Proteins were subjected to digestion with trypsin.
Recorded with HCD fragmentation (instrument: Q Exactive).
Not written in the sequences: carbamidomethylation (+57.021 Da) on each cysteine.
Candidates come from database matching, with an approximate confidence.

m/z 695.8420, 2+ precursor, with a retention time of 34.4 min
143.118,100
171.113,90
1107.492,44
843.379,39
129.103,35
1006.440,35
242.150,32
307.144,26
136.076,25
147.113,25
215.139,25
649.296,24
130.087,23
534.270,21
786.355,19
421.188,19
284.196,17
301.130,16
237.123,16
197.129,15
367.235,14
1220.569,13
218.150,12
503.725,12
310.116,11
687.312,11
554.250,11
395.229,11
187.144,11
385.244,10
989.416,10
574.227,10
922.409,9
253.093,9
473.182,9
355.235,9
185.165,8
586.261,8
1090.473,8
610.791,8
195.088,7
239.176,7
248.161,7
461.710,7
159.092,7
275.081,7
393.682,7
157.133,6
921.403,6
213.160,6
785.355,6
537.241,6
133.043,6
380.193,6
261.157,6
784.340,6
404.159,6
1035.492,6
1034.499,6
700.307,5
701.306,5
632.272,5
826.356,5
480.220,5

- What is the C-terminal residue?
  The residue is lysine (K).

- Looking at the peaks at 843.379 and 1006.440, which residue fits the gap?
  The residue mass of tyrosine (Y) is 163.063, which matches the gap of 163.061.

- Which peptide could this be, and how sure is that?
  AVITYGHDLNCK
Estimated probability: 99%

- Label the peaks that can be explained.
  y1-H2O at 129.10; y1-NH3 at 130.09; imm C(cam) at 133.04; imm Y at 136.08; a2 at 143.12; y1 at 147.11; b2 at 171.11; VI-CO internal at 185.17; IT-CO internal at 187.14; GH internal at 195.09; IT-H2O internal at 197.13; VI internal at 213.16; IT internal at 215.14; HD internal at 253.09; NC internal at 275.08; b3 at 284.20; y2 at 307.14; GHD internal at 310.12; b4-H2O at 367.24; b4 at 385.24; y6(2+) at 393.68; y3-NH3 at 404.16; y3 at 421.19; YGHD internal at 473.18; HDLN internal at 480.22; y8(2+) at 503.73; y4 at 534.27; y9(2+) at 554.25; y10(2+) at 610.79; y5-NH3 at 632.27; y5 at 649.30; y6 at 786.36; y7-NH3 at 826.36; y7 at 843.38; y8-NH3 at 989.42; y8 at 1006.44; y9-NH3 at 1090.47; y9 at 1107.49; y10 at 1220.57

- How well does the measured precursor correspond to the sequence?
  The theoretical m/z is 695.8428, which gives an error of -1.2 ppm.

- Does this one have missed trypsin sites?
  None were missed.

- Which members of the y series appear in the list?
  y1, y2, y3, y4, y5, y6, y7, y8, y9 and y10.